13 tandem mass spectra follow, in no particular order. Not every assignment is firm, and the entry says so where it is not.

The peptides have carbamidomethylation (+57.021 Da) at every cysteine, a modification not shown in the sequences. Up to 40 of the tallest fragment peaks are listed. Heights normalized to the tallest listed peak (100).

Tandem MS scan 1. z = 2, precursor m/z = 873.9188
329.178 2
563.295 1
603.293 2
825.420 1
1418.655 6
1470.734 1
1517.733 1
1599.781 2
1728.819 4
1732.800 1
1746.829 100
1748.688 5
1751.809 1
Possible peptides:
1. TQVPHVYTMSPTKEE [0.90]
Molecular formula: C76H119N19O26S
Theoretical neutral mass: 1745.8294 Da
Peptide ends: one end was not made by the enzyme
Fragment ions:
b3 329.178
b5 563.295
y5 603.293
b7 825.420
y12 1418.655
b13 1470.734
y13 1517.733
b14 1599.781
parent 1746.829

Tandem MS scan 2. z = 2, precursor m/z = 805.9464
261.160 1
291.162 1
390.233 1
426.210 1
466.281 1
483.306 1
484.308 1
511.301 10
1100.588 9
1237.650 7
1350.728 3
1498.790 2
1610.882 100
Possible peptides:
1. IFLHPGESVIQVSGK [0.90]
Molecular formula: C74H119N19O21
Theoretical neutral mass: 1609.8828 Da
Source protein: Zymogen granule membrane protein 16 (Zg16, Q8CJD3)
Taxon: Rattus norvegicus
Peptide ends: one end was not made by the enzyme
Fragment ions:
b2 261.160
y3 291.162
y4 390.233
a4 483.306
b4 511.301
y11 1100.588
y12 1237.650
y13 1350.728
parent 1610.882

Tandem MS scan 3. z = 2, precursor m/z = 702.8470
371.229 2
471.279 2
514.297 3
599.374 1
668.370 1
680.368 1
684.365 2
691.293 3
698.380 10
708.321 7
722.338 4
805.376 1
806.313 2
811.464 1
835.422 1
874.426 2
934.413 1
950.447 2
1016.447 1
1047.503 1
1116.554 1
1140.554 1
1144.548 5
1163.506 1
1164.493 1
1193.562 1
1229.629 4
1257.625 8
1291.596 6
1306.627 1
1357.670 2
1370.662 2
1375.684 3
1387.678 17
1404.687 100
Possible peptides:
1. LKECCDKPLLE [0.99]
Molecular formula: C59H101N15O20S2
Theoretical neutral mass: 1403.6789 Da
Source protein: Albumin (ALB, P02769)
Taxon: Bos taurus
Peptide ends: one end was not made by the enzyme
Fragment ions:
b3 371.229
y4 471.279
y5 599.374
b5 691.293
b6 806.313
y7 874.426
b7 934.413
y8-H2O 1016.447
a9 1116.554
b9 1144.548
y9 1163.506
a10 1229.629
b10 1257.625
y10 1291.596
parent 1404.687

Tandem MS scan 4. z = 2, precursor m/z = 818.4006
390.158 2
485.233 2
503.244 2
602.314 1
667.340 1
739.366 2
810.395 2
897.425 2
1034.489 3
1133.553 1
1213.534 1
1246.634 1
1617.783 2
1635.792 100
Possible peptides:
1. SSQSLVHSDGKTYLN [0.90]
Molecular formula: C69H110N20O26
Theoretical neutral mass: 1634.7900 Da
Peptide ends: one end was not made by the enzyme
Fragment ions:
b4 390.158
b5-H2O 485.233
b5 503.244
b6 602.314
y12++ 667.340
b7 739.366
y7 810.395
y8 897.425
y9 1034.489
y10 1133.553
y11 1246.634
parent 1635.792

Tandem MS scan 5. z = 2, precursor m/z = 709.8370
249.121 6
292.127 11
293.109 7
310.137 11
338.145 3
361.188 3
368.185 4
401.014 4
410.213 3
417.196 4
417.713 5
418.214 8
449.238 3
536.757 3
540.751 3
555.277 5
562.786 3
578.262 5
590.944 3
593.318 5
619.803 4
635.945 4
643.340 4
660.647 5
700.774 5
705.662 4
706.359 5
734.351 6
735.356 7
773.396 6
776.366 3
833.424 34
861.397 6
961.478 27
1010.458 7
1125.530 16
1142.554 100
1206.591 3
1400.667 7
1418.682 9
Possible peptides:
1. FEPGQSHAGVVQY [0.70]
Fragment ions:
a2 249.121
y2-H2O 292.127
y2-NH3 293.109
y2 310.137
b11++ 555.277
y11-H2O++ 562.786
internal-PGQSHA 578.262
y7 773.396
b10 1010.458
y11-NH3 1125.530
y11 1142.554

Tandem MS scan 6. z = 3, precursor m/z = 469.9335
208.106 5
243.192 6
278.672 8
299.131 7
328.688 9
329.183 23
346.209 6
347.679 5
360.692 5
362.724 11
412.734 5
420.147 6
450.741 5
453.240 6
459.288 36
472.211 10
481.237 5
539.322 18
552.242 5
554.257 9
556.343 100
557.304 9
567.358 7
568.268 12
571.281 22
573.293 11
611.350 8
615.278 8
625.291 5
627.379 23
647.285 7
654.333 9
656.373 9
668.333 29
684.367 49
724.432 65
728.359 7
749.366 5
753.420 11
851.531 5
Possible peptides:
1. VNNKDLPLPIER [0.40]
Fragment ions:
y6++ 362.724
internal-NNKD 472.211
b5-NH3 554.257
b5 571.281
y5 627.379
a6 656.373
b6 684.367
y6 724.432

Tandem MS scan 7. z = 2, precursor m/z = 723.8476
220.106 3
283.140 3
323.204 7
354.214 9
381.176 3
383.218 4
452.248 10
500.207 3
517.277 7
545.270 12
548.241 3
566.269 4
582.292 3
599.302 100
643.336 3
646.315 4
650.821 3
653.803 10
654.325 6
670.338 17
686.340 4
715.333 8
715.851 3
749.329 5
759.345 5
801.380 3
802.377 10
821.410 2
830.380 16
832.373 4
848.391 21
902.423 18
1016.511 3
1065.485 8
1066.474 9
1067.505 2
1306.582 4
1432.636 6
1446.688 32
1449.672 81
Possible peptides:
1. GPQVYTMAPPKEE [0.99]
Molecular formula: C64H99N15O21S
Theoretical neutral mass: 1445.6861 Da
Peptide ends: one end was not made by the enzyme
Fragment ions:
b3 283.140
internal-PPK 323.204
internal-PPKE 452.248
a5 517.277
b5 545.270
y5 599.302
b6 646.315
y6 670.338
y12-H2O++ 686.340
parent-NH3++ 715.333
b7-H2O 759.345
y7 801.380
b8-H2O 830.380
b8 848.391
y8 902.423
y9 1065.485
parent 1446.688

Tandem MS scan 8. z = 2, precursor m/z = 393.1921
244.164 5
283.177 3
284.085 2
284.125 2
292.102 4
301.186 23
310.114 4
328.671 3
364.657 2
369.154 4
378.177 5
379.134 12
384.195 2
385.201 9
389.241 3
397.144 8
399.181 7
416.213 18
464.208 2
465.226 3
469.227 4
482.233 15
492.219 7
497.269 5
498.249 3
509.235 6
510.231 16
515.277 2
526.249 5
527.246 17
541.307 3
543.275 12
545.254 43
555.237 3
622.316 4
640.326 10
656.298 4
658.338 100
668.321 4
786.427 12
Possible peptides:
1. HGDSLKE [0.45]
Fragment ions:
b3-H2O 292.102
b3 310.114
a4 369.154
b4-H2O 379.134
parent-H2O++ 384.195
y3 389.241
b4 397.144
a5 482.233
b5-H2O 492.219
b5 510.231

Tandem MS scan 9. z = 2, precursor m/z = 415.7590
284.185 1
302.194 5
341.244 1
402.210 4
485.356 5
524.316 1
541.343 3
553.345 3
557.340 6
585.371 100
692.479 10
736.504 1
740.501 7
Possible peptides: none found

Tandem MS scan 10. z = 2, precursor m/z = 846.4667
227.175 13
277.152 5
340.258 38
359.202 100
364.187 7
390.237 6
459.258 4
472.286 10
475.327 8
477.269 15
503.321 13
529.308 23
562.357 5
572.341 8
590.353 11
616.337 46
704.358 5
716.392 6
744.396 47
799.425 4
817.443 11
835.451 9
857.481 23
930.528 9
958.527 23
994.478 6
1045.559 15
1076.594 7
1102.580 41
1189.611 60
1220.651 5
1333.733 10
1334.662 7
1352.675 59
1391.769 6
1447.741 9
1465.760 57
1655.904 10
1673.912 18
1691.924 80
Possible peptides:
1. LLIYSGSTLQSGLPSR [0.75]
Fragment ions:
b2 227.175
internal-IY 277.152
b3 340.258
y3 359.202
internal-IYS 364.187
internal-LIY 390.237
y4 472.286
a4 475.327
internal-LIYS 477.269
b4 503.321
y5 529.308
a5 562.357
b5-H2O 572.341
b5 590.353
y6 616.337
b7-H2O 716.392
y7 744.396
b8-H2O 817.443
b8 835.451
y8 857.481
b9-H2O 930.528
y9 958.527
y10 1045.559
b10 1076.594
y11 1102.580
y12 1189.611
b12 1220.651
b13 1333.733
y13-H2O 1334.662
y13 1352.675
y14-H2O 1447.741
y14 1465.760
parent 1691.924

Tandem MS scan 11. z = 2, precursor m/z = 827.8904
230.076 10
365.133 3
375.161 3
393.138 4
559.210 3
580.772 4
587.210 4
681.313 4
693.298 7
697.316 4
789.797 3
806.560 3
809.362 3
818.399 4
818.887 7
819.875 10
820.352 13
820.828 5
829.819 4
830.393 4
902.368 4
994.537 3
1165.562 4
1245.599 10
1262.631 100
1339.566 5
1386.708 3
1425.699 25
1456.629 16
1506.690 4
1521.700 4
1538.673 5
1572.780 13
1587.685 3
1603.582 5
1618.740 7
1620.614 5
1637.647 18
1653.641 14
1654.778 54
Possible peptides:
1. DNYPNGGFTAEQITK [0.55]
Fragment ions:
b2 230.076
b3 393.138
b5-NH3 587.210
parent-H2O++ 818.887
y11 1165.562
y12-NH3 1245.599
y12 1262.631
y13 1425.699

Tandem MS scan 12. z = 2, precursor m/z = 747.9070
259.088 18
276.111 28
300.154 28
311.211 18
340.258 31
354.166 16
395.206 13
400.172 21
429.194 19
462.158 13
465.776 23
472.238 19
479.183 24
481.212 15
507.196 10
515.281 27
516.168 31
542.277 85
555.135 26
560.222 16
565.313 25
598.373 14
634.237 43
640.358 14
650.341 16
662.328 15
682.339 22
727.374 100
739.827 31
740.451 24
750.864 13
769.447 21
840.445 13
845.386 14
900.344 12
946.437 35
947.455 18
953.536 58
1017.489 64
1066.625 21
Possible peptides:
1. GLEELLIGGSHLKE [0.85]
Molecular formula: C66H111N17O22
Theoretical neutral mass: 1493.8090 Da
Source protein: Collagen alpha-1(VI) chain (Col6a1, D3ZUL3)
Taxon: Rattus norvegicus
Peptide ends: one end was not made by the enzyme
Fragment ions:
b3 300.154
internal-LLI 340.258
b4 429.194
b5 542.277
y7 727.374
y8 840.445
y9 953.536
y10 1066.625

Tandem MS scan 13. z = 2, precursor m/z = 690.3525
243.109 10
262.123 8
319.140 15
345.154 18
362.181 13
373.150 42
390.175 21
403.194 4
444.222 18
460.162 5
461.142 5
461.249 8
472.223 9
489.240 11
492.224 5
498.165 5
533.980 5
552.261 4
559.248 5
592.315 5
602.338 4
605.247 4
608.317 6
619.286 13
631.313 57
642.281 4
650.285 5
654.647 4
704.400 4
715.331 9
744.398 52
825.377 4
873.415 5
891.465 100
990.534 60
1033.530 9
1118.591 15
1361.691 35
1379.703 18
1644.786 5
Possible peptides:
1. FNGAVFINENVR [0.98]
Molecular formula: C62H94N18O18
Theoretical neutral mass: 1378.6993 Da
Source protein: Glutamyl endopeptidase (sspA, P0C1U8)
Taxon: Staphylococcus aureus
Peptide ends: one end was not made by the enzyme
Fragment ions:
internal-NGA 243.109
b3 319.140
a4 362.181
b4-NH3 373.150
b4 390.175
a5 461.249
b5-NH3 472.223
b5 489.240
b6-NH3 619.286
y5 631.313
y6 744.398
y7 891.465
y8 990.534
y10 1118.591
parent 1379.703

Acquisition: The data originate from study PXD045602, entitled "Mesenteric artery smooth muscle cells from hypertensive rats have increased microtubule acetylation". Material from Rattus norvegicus was analysed. Protease: trypsin. Data were collected on timsTOF Pro. Peaks come from MaxQuant's processed lists, in which most multiply charged fragments are given as 1+.